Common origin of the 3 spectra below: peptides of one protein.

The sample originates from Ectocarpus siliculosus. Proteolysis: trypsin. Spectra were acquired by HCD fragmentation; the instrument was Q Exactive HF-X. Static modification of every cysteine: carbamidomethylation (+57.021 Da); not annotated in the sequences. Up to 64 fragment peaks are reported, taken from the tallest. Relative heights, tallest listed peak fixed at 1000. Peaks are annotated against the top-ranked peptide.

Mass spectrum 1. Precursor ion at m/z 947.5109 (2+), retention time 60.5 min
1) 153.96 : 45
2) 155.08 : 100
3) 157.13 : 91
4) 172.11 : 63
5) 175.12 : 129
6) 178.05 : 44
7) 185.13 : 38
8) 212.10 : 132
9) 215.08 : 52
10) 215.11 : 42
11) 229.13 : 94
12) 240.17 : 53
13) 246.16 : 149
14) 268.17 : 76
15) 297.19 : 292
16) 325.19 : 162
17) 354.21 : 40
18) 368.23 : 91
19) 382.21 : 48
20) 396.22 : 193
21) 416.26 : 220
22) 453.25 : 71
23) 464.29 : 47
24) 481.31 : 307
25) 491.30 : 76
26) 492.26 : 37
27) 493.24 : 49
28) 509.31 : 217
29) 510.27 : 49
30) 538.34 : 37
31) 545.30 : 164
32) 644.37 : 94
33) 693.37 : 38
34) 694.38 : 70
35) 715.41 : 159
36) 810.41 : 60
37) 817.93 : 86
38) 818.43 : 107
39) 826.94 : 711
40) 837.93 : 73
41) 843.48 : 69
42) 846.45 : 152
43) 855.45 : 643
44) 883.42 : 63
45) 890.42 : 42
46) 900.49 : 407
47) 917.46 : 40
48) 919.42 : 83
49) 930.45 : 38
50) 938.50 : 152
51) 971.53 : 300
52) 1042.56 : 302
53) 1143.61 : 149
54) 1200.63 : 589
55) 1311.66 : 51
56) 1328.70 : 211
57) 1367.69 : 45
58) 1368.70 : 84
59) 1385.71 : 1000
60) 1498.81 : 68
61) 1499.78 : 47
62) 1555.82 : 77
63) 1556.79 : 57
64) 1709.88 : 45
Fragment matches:
ion	m/z
y1 +R	175.12
y2 +A	246.16
y4 +GI	416.26
y5 +E	545.30
y6 +V	644.37
y7 +A	715.41
y8 +Q	843.48
y9 +G	900.49
y10 +A	971.53
y11 +A	1042.56
y12 +T	1143.61
y13 +G	1200.63
y14 +Q	1328.70
y15 +G	1385.71
y15++	693.37
y17 +GI	1555.82
y18++ +P	826.94
y19 +G	1709.88
y19++	855.45
b2 +AI	185.13
b5 +GPG	396.22
b6 +I	509.31
y2-NH3	229.13
y14-NH3	1311.66
y15-H2O	1367.69
y15-NH3	1368.70
y18-H2O++	817.93
y18-NH3++	818.43
y19-H2O++	846.45
b6-H2O	491.30
a2	157.13
a5	368.23
a6	481.31
p-H2O++	938.50
internal GP	155.08
internal GPG	212.10
internal IGP	268.17
internal IGPG	325.19
internal PGIGQ	453.25
internal PGIGQG	510.27
Candidate sequences:
#1 AIGPGIGQGTAAGQAVEGIAR: high

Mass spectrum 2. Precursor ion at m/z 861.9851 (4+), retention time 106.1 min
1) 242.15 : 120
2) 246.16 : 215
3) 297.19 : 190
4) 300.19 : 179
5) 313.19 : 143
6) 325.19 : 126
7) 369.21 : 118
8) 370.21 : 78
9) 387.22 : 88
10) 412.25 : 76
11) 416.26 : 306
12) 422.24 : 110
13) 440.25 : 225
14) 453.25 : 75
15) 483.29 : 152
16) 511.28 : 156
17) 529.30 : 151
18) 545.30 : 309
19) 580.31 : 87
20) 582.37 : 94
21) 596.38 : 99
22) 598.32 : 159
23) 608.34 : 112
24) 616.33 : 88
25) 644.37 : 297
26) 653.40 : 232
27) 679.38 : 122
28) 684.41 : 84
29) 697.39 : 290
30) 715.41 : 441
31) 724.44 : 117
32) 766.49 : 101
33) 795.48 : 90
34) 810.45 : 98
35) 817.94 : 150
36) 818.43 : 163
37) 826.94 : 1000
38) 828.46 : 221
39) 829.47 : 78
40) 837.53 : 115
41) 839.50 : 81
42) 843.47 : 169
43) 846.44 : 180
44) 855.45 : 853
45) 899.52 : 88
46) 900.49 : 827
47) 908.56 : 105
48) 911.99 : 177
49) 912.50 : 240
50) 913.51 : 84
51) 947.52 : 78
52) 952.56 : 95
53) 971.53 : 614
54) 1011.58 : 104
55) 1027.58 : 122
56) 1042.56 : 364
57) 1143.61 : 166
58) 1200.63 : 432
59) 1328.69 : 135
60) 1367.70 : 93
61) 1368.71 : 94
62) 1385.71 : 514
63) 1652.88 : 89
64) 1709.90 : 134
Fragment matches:
ion	m/z
y2 +AR	246.16
y4 +GI	416.26
y5 +E	545.30
y6 +V	644.37
y8 +QA	843.47
y8++	422.24
y9 +G	900.49
y10 +A	971.53
y11 +A	1042.56
y12 +T	1143.61
y13 +G	1200.63
y14 +Q	1328.69
y15 +G	1385.71
y18 +PGI	1652.88
y18++	826.94
y19 +G	1709.90
y19++	855.45
y20++ +I	911.99
y21++ +A	947.52
b3 +SIV	300.19
b4 +S	387.22
b6 +AA	529.30
b7 +S	616.33
b10 +VIA	899.52
b12 +AG	1027.58
y15-H2O	1367.70
y18-H2O++	817.94
y18-NH3++	818.43
y19-H2O++	846.44
b4-H2O	369.21
b5-H2O	440.25
b6-H2O	511.28
b7-H2O	598.32
b8-H2O	697.39
internal AGL	242.15
internal IAAG	313.19
internal IGPG	325.19
internal PGIGQ	453.25
y20++ iso1	912.50
y15-H2O iso1	1368.71
Candidate sequences:
#1 SIVSAASVIAAGLAVGLAAIGPGIGQGTAAGQAVEGIAR: high

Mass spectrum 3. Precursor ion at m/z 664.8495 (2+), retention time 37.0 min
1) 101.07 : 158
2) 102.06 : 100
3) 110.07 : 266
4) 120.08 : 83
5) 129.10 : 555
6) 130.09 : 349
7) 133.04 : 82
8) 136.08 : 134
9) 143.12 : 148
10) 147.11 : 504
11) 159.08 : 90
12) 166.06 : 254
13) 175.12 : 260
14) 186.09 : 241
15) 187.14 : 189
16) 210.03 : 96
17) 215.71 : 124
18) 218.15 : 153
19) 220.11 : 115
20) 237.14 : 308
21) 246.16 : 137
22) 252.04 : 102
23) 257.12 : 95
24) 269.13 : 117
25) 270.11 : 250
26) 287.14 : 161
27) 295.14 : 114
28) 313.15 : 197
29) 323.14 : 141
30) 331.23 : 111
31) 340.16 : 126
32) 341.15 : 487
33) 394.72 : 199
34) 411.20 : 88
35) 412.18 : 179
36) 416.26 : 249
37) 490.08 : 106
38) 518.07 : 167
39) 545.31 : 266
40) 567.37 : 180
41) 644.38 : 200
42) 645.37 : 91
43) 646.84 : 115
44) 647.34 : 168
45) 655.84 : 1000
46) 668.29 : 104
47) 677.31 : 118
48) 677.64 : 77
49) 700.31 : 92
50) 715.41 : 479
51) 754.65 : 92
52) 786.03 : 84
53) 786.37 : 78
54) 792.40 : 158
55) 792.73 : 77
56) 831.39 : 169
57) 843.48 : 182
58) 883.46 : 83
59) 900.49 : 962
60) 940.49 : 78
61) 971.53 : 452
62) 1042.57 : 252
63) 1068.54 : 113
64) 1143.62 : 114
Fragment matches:
ion	m/z
y1 +R	175.12
y2 +A	246.16
y4 +GI	416.26
y5 +E	545.31
y6 +V	644.38
y7 +A	715.41
y8 +Q	843.48
y9 +G	900.49
y10 +A	971.53
y11 +A	1042.57
y12 +T	1143.62
b2 +QG	186.09
b3 +T	287.14
y9-NH3	883.46
b3-H2O	269.13
b3-NH3	270.11
b4-H2O	340.16
b4-NH3	341.15
b5-H2O	411.20
b5-NH3	412.18
b8-NH3	668.29
a1	101.07
p-H2O++	655.84
internal GT	159.08
internal AGQ	257.12
Imm-E	102.06
Candidate sequences:
#1 QGTAAGQAVEGIAR: high

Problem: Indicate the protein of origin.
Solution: ATP synthase F0 sector subunit C (atpH, D1J793).

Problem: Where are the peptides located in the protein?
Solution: SIVSAASVIAAGLAVGLAAIGPGIGQGTAAGQAVEGIAR (3-41), AIGPGIGQGTAAGQAVEGIAR (21-41), QGTAAGQAVEGIAR (28-41).

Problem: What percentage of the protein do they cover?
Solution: Together they cover 39 out of 82 residues (48%).